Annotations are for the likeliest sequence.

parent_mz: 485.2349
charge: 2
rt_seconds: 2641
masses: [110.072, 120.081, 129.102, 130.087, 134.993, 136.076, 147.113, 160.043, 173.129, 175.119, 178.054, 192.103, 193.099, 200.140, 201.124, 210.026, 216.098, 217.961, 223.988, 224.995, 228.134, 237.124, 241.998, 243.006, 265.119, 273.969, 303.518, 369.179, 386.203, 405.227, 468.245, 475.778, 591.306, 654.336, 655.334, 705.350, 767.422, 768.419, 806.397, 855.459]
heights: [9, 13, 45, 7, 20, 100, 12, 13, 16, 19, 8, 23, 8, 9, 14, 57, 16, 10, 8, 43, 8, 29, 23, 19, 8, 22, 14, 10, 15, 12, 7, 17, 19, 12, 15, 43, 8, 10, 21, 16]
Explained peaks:
- 175.12: y1 +R
- 405.23: y3 +MV
- 591.31: y4 +W
- 705.35: y5 +N
- 806.40: y6 +T
- 265.12: b2 +YT
- 237.12: a2
- 136.08: immonium Y
Proposed sequence: YTNWMVR (99%)
Modifications: none | Formula: C44H64N12O11S | Calculated mass: 968.4538 Da | Error: +1.5 ppm | Explained intensity: 32% | Protein match: Glycoside hydrolase family 3 C-terminal domain-containing protein (KB449_33230, A0ABT6TUG4) | Protein positions: 742-748 | Order not shown by the fragments: M5-V6

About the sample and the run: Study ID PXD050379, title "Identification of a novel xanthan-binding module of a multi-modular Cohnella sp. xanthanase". Sampled organism(s): Cohnella sp. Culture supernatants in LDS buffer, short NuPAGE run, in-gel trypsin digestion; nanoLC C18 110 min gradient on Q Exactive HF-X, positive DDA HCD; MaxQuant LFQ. The sample: strain: 56 VKM B-36720; genome: JAZDQE000000000; material: culture supernatant (secretome); extract: in-gel tryptic digest. Digestion of the proteins employed trypsin. Fragmented by HCD.